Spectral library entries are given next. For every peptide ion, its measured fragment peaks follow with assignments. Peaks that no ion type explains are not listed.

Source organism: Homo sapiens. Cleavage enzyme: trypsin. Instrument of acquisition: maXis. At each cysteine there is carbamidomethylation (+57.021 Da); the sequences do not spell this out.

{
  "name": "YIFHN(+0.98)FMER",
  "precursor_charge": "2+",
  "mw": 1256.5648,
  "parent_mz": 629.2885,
  "peaks": [[249.161, 0.02, "a2"], [533.290, 0.04, "a4"], [561.286, 0.03, "b4"], [582.269, 0.12, "y4"], [676.307, 0.05, "b5"], [679.283, 0.04, "y5-H2O"], [697.297, 0.31, "y5"], [834.358, 0.27, "y6"], [981.421, 0.56, "y7"], [1094.517, 0.09, "y8"], [1257.578, 1.00, "prec"]]
}
Certainty: confident, 99%